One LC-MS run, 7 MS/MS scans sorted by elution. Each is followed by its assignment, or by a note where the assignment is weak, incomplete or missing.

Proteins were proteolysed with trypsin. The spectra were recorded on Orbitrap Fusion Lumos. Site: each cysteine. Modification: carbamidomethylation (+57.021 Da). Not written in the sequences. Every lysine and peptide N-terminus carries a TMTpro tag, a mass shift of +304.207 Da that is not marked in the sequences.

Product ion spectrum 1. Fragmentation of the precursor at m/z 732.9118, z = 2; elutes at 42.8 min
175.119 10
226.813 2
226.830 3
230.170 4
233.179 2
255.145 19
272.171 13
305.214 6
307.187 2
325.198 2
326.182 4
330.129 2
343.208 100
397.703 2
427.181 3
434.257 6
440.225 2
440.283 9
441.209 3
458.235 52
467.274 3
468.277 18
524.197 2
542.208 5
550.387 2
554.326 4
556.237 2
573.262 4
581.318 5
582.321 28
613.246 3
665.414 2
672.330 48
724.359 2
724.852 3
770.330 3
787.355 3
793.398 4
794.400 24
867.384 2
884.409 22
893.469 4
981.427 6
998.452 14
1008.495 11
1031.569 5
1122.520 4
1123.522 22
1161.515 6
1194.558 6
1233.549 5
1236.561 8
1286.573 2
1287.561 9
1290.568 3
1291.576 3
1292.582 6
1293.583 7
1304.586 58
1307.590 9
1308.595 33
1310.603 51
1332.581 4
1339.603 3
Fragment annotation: none
Possible sequences: unassigned
Observed mass: 1463.809 Da

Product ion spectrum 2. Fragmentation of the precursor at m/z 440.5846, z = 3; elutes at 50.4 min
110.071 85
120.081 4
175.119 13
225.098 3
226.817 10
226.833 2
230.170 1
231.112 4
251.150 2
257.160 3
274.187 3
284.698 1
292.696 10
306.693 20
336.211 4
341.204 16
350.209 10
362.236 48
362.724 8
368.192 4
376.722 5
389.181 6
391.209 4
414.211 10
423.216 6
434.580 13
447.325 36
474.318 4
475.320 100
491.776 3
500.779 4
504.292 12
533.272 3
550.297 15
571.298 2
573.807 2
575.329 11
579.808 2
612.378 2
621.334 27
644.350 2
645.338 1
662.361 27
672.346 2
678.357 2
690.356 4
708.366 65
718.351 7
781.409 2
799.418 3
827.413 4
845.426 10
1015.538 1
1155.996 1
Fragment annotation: 175.119 -> y1 +R; 274.187 -> y2 +V; 550.297 -> y4 +FT[+27.9949]; 621.334 -> y5 +A; 708.366 -> y6 +S; 845.426 -> y7 +H; 423.216 -> y7(2+); 362.236 -> b1 +G; 475.320 -> b2 +L; 612.378 -> b3 +H; 306.693 -> b3(2+); 350.209 -> b4(2+) +S; 257.160 -> y2-NH3; 533.272 -> y4-NH3; 690.356 -> y6-H2O; 827.413 -> y7-H2O; 414.211 -> y7-H2O(2+); 341.204 -> b4-H2O(2+); 376.722 -> b5-H2O(2+); 447.325 -> a2; 434.580 -> precursor-H2O(3+); 225.098 -> int HS; 251.150 -> int LH; 110.071 -> immonium H; 120.081 -> immonium F
Possible sequences:
#1 GLHSAFT[+27.9949]VR [90%]
Elemental formula: C53[13C]7H95N15[15N]2O16; Explained intensity: 78%; Bond coverage: 7 of 8; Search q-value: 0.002; Observed mass: 1318.732 Da

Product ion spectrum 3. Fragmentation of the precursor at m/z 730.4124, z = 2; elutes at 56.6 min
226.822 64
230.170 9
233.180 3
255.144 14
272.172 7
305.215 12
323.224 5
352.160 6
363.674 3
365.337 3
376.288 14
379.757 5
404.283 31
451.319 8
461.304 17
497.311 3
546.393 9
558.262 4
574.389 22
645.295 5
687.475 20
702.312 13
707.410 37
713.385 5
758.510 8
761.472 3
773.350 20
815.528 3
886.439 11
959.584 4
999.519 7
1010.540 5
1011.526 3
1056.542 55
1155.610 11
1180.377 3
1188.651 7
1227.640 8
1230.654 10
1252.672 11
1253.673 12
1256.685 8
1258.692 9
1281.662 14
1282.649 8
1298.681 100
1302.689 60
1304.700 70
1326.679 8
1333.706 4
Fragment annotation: 272.172 -> y2 +PR; 558.262 -> y6; 645.295 -> y7 +S; 702.312 -> y8 +G; 773.350 -> y9 +A; 886.439 -> y10 +I; 999.519 -> y11 +L; 1056.542 -> y12 +G; 404.283 -> b1 +V; 461.304 -> b2 +G; 574.389 -> b3 +L; 687.475 -> b4 +I; 758.510 -> b5 +A; 815.528 -> b6 +G; 959.584 -> b8 +SG; 1188.651 -> b11 +GGS[+27.9949]; 255.144 -> y2-NH3; 376.288 -> a1; 546.393 -> a3; 305.215 -> tag ion
Possible sequences:
#1 VGLIAGSGGGS[+27.9949]PR [85%]
Elemental formula: C56[13C]7H107N17[15N]2O20; Explained intensity: 36%; Bond coverage: 9 of 12; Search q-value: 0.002; Observed mass: 1458.810 Da

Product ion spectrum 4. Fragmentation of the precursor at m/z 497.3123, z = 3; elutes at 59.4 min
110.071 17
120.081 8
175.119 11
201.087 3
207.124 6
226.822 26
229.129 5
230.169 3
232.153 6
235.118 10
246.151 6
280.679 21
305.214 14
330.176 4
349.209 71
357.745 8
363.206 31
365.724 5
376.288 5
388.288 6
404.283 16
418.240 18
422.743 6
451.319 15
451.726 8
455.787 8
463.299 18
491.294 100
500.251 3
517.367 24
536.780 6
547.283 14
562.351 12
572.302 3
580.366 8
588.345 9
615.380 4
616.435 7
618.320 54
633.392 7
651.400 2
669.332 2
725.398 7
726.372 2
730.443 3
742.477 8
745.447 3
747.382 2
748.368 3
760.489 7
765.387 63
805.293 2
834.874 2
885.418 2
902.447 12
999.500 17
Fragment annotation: none
Possible sequences: unidentified
Observed mass: 1488.915 Da

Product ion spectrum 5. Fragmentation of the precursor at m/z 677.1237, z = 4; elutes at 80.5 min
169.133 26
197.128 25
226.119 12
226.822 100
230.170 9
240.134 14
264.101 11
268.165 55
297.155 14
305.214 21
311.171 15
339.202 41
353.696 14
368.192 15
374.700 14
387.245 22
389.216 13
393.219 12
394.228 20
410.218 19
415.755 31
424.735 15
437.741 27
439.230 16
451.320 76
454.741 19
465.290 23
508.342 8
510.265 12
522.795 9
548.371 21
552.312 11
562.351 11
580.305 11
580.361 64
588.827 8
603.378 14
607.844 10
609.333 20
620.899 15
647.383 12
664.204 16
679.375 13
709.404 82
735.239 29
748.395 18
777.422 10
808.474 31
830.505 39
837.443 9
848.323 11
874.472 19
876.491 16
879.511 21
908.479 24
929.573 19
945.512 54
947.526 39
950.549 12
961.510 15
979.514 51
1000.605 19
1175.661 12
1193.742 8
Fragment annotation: 451.320 -> y1 +K; 580.361 -> y2 +E; 709.404 -> y3 +E; 808.474 -> y4 +V; 879.511 -> y5 +A; 950.549 -> y6 +A; 580.305 -> b2 +W[+31.9898]G; 679.375 -> b3 +V; 837.443 -> b5 +SA; 908.479 -> b6 +A; 979.514 -> b7 +A; 562.351 -> y2-H2O; 748.395 -> b4-H2O; 961.510 -> b7-H2O; 552.312 -> a2; 226.119 -> int AGP; 240.134 -> int AAP; 268.165 -> int APV; 297.155 -> int AAGP; 311.171 -> int AAAP; 339.202 -> int AAPV; 305.214 -> tag ion
Possible sequences:
#1 W[+31.9898]GVSAAAPVAAAAAGPAAAVEEK [85%]
Elemental formula: C108[13C]14H195N27[15N]4O37; Explained intensity: 42%; Bond coverage: 11 of 22; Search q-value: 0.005; Observed mass: 2704.466 Da

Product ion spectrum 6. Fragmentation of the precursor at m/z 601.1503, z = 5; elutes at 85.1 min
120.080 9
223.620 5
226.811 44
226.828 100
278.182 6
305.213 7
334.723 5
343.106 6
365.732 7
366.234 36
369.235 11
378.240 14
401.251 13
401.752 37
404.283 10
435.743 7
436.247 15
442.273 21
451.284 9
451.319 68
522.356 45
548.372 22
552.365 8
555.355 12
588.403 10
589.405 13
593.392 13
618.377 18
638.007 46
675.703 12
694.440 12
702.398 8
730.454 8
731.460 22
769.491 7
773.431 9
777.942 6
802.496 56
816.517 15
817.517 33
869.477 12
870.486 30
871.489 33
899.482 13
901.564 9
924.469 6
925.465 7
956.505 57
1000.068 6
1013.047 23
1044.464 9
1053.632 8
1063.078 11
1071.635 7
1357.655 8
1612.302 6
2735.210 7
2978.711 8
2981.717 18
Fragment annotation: 451.319 -> y1 +K; 522.356 -> y2 +A; 593.392 -> y3 +A; 694.440 -> y4 +T; 442.273 -> b1 +H; 555.355 -> b2 +I; 278.182 -> b2(2+); 334.723 -> b3(2+) +I; 378.240 -> b4(2+) +S; 899.482 -> b13(2+); 956.505 -> b14(2+) +N; 638.007 -> b14(3+); 1013.047 -> b15(2+) +L; 675.703 -> b15(3+); 369.235 -> b4-H2O(2+); 305.213 -> tag ion
Possible sequences:
#1 HIISIN[+0.9840]DLSRDDLNLVLATAAK [85%]
Elemental formula: C120[13C]14H227N31[15N]4O41; Explained intensity: 34%; Bond coverage: 11 of 21; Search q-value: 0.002; Observed mass: 3000.715 Da

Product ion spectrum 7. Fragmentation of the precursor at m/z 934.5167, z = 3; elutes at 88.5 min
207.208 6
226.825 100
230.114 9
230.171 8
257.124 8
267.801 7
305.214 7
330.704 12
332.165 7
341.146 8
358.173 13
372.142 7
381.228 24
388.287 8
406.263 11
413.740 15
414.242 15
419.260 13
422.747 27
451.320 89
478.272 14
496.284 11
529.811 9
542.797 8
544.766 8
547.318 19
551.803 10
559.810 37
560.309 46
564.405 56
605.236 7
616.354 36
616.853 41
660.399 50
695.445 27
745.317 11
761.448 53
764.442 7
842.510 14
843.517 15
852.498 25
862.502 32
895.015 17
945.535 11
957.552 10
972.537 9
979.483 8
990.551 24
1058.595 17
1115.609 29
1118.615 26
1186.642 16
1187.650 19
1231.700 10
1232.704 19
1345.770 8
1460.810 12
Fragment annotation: 451.320 -> y1 +K; 564.405 -> y2 +L; 695.445 -> y3 +M; 842.510 -> y4 +F; 957.552 -> y5 +D; 1058.595 -> y6 +T; 1115.609 -> y7 +G; 1186.642 -> y8 +A; 419.260 -> b1 +N; 547.318 -> b2 +Q; 660.399 -> b3 +L; 761.448 -> b4 +T; 862.502 -> b5 +T; 990.551 -> b6 +Q; 1118.615 -> b7 +Q; 1231.700 -> b8 +L; 972.537 -> b6-H2O; 230.114 -> int TQ; 257.124 -> int QQ; 358.173 -> int TQQ; 305.214 -> tag ion; 843.517 -> y4 13C; 1187.650 -> y8 13C
Possible sequences:
#1 NQLTTQQLIN[+0.9840]GVAGTDFMLK [90%]
Elemental formula: C111[13C]14H207N27[15N]4O38S; Explained intensity: 48%; Bond coverage: 16 of 19; Observed mass: 2800.528 Da